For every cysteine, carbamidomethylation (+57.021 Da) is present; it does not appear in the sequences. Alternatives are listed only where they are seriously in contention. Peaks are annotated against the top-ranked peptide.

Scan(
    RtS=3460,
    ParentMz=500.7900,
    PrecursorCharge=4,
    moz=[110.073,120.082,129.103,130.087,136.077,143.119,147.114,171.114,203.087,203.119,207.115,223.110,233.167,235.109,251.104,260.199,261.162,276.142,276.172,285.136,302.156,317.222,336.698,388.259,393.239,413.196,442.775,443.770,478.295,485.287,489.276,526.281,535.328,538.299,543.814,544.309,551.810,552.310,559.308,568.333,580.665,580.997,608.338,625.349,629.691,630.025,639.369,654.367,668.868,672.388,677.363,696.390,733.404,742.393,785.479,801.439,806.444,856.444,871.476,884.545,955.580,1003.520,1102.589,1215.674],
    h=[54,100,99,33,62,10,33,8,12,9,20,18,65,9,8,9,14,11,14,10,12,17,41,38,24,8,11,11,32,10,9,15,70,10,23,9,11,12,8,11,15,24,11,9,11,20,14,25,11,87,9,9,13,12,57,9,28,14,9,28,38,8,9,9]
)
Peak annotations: 147.11 (y(1)), 260.20 (y(2)), 317.22 (y(3)), 388.26 (y(4)), 535.33 (y(5)), 672.39 (y(6)), 336.70 (y(6)^2), 785.48 (y(7)), 393.24 (y(7)^2), 884.55 (y(8)), 442.78 (y(8)^2), 955.58 (y(9)), 478.30 (y(9)^2), 543.81 (y(10)^2), 742.39 (y(13)^2), 806.44 (y(14)^2), 580.67 (y(15)^3), 629.69 (y(16)^3), 261.16 (b(2)), 1215.67 (b(10)), 608.34 (b(10)^2), 733.40 (b(12)^2), 489.28 (b(12)^3), 538.30 (b(13)^3), 129.10 (y(1)-H2O), 130.09 (y(1)-NH3), 233.17 (a(2)), 143.12 (int(AV-CO)), 171.11 (int(AV)), 203.09 (int(MA)), 207.12 (int(SF-CO)), 223.11 (int(YS-CO)), 235.11 (int(SF)), 251.10 (int(YS)), 276.17 (int(FK)), 285.14 (int(HF)), 302.16 (int(MAV)), 413.20 (int(HFAG)), 110.07 (immonium H), 120.08 (immonium F), 136.08 (immonium Y), 581.00 (y(15)^3 isotope), 630.03 (y(16)^3 isotope)
Hits:
1. LFKKYSFMAVIHFAGLK 0.99
Calculated mass: 1999.1117 Da
Intensity explained: 84%
Backbone bonds with an ion: 14 of 16
Order not fixed by the main ion series: Y5-F7

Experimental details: Species sampled: Homo sapiens. Digest: trypsin. Fragmented using HCD.